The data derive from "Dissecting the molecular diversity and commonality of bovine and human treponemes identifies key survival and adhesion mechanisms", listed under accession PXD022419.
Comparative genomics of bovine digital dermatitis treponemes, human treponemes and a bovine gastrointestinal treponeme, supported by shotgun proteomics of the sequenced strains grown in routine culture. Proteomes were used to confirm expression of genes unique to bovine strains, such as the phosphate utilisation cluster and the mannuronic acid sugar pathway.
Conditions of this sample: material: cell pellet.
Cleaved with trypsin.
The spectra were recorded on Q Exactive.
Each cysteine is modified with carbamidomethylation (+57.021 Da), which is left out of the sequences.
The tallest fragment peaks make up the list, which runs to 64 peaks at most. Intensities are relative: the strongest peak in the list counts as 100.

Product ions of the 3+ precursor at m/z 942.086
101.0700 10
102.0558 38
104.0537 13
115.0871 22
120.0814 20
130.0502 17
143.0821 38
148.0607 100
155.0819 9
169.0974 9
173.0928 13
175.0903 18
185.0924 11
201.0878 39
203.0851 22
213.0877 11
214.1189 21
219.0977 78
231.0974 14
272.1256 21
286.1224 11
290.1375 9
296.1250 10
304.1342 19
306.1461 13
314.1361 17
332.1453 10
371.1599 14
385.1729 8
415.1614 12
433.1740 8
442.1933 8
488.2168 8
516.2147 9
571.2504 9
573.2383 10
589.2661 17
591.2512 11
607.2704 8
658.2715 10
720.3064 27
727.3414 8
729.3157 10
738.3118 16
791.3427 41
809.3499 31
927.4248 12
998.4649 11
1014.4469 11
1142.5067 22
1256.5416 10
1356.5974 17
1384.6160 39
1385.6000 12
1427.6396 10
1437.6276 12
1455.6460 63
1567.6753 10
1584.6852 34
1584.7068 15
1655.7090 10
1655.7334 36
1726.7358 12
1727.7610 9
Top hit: MATETGFAPSEGSEAAREQGGQAEAAAAE
Confidence: 0.90
Calculated monoisotopic mass: 2823.2253 Da; Cleavages seen: 9 of 28; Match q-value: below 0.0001; Observed mass: 2823.236 Da; Order taken from the database: M1-A2, T5-G6, P9-A26
Peak identities: 101.07 is imm Q; 102.06 is imm E; 104.05 is imm M; 115.09 is AA-CO internal; 120.08 is imm F; 130.05 is y1-H2O+; 143.08 is AA internal; 148.06 is y1+; 155.08 is AT-H2O internal; 169.10 is AP internal; 173.09 is AT internal; 175.09 is a2+; 185.09 is PS internal; 201.09 is y2-H2O+; 203.09 is b2+; 213.09 is TE-H2O internal; 214.12 is AAA internal; 219.10 is y2+; 231.10 is TE internal; 272.13 is y3-H2O+; 286.12 is b3-H2O+; 290.14 is y3+; 296.13 is PSE-H2O internal; 304.13 is b3+; 306.15 is TGF internal; 314.14 is PSE internal; 332.15 is TET internal; 385.17 is APSE internal; 415.16 is b4-H2O+; 433.17 is b4+; 516.21 is b5-H2O+; 573.24 is b6-H2O+; 591.25 is b6+; 720.31 is b7-H2O+; 738.31 is b7+; 791.34 is b8-H2O+; 809.35 is b8+